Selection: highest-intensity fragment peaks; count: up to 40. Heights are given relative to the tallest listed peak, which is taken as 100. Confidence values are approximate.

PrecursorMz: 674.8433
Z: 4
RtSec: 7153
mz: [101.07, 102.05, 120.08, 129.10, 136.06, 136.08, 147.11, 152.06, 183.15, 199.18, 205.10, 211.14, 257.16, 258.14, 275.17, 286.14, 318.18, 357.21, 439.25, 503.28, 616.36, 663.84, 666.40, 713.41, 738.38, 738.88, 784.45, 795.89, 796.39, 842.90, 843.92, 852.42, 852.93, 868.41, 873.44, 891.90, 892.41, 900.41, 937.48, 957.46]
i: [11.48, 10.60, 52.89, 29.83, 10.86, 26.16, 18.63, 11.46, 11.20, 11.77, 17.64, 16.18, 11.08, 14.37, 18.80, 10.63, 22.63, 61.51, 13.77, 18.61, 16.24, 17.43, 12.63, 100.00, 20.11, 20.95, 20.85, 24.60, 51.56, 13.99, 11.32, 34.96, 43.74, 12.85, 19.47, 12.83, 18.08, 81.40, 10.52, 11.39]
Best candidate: TSHEIQKIEM[Oxidation]LENDDLAPLIDQK - fairly high, 90%
Modified residues: oxidation on M10 | Molecular formula: C115H190N30O42S | Theoretical neutral mass: 2695.3375 Da | Precursor mass error: +2.5 ppm | Explained intensity: 54% | Stretches of unproven order: T1-L11, E12-D14, I20-D21
Fragment assignments: y6 (713.41), b15 2+ (900.41), y6 2+ (357.21), y1-H2O (129.10), y7 (784.45), y2 (275.17), y1 (147.11), y4 (503.28), b15-NH3 2+ isotope (892.41), b11 2+ (663.84), y5 (616.36), int PL (211.14), y2-NH3 (258.14), b14 2+ (842.90), int PLID (439.25), b15-NH3 2+ (891.90), imm(Q) (101.07), int PL-CO (183.15), y2-H2O (257.16), imm(E) (102.05)

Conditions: Protein cleavage by trypsin. Note that the data were acquired on Orbitrap Exploris 480 with HCD fragmentation.